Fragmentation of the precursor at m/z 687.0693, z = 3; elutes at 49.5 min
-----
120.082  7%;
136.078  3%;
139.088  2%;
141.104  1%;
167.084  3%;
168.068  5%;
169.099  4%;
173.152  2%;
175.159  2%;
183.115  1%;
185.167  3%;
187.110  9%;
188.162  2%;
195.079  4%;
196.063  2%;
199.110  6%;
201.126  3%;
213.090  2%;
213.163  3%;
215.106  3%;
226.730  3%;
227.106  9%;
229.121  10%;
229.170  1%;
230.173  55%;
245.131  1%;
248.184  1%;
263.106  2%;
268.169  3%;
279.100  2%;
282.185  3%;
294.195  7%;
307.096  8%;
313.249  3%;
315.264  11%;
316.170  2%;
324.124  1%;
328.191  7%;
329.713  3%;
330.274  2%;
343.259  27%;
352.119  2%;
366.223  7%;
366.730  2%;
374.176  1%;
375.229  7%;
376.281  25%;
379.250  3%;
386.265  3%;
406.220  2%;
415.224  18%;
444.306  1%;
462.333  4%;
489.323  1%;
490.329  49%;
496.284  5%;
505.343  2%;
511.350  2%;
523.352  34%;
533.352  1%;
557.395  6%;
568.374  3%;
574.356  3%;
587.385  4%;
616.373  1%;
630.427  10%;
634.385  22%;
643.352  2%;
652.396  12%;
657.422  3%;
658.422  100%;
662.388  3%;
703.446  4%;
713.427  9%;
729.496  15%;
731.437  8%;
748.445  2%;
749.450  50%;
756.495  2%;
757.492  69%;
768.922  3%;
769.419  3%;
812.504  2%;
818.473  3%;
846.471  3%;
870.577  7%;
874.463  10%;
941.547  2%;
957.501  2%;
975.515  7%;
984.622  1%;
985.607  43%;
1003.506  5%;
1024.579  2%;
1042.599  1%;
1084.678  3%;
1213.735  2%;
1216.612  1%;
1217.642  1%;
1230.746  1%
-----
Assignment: (tmt)-IFPAVLDVEN(-nh3)PEFK(tmt)
Match probability: 0.75
Precursor neutral mass: 2058.186 Da
Peak assignments:
ion	m/z
immonium F	120.082
PA-CO internal	141.104
N(-nh3)P-CO internal	167.084
PA internal	169.099
VL-CO internal	185.167
DV-CO internal	187.110
N(-nh3)P internal	195.079
PE-CO internal	199.110
LD-CO internal	201.126
VL internal	213.163
DV internal	215.106
PE internal	227.106
LD internal	229.121
cleaved tag	230.173
FP internal	245.131
PAV internal	268.169
a1	315.264
FPA internal	316.170
EN(-nh3)P internal	324.124
VLD internal	328.191
b1	343.259
y4-H2O²⁺	366.223
y4-H2O²⁺ M+1	366.730
PEF internal	374.176
y4²⁺	375.229
y1	376.281
y5-NH3²⁺	415.224
a2	462.333
b2	490.329
PAVLD internal	496.284
y2-H2O	505.343
y2	523.352
b3	587.385
a4	630.427
y3-H2O	634.385
y3	652.396
b4	658.422
a5	729.496
y4-H2O	731.437
y4	749.450
b5	757.492
y5	846.471
b6	870.577
y6-H2O	957.501
y6	975.515
b7	985.607
b8	1084.678

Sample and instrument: Material from Arabidopsis thaliana was analysed. The sample: material: whole seedlings. Digested with trypsin. Acquisition details: instrument Q Exactive, fragmentation HCD.